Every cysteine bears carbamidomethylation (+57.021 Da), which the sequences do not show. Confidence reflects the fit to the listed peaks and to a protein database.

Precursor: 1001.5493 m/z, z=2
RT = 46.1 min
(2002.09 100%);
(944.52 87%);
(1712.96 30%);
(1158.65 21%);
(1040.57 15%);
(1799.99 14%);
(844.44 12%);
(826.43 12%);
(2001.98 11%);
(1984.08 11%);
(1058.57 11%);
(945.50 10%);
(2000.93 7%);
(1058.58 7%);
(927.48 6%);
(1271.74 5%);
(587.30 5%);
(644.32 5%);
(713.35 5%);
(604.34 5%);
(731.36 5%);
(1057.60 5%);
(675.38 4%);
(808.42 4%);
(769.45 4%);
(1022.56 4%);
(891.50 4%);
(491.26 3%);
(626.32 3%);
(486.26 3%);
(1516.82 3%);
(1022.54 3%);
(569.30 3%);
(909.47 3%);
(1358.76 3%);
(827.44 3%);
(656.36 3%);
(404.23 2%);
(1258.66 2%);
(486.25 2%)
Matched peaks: 404.23 (y4) | 491.26 (y5) | 604.34 (y6) | 675.38 (y7) | 944.52 (y10) | 1057.60 (y11) | 1158.65 (y12) | 1271.74 (y13) | 1358.76 (y14) | 1516.82 (y16) | 1712.96 (y18) | 1799.99 (y19) | 486.26 (b5) | 587.30 (b6) | 644.32 (b7) | 731.36 (b8) | 844.44 (b9) | 945.50 (b10) | 1058.57 (b11) | 891.50 (y19-18(2+)) | 569.30 (b6-18) | 626.32 (b7-18) | 713.35 (b8-18) | 826.43 (b9-18) | 927.48 (b10-18) | 1040.57 (b11-18) | 2002.09 (prec)
Interpretation: TTSPVTGSITIPATALSGATR (prob. 99%)
Molecular formula: C85H148N24O31; Cleavages seen: 13 of 20; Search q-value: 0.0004; Measured neutral mass: 2001.084 Da; Specificity: one end was not made by the enzyme; Stretches of unproven order: P4-V5, P12-T14, G18-R21

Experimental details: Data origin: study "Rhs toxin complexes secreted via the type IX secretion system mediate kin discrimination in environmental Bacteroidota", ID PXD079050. Sample from Chryseobacterium nematophagum. Sample details: material: culture supernatant (secreted proteins); genotype: wild type; time: overnight culture; extract: TCA precipitation. The protease used was trypsin. Data were collected on timsTOF HT.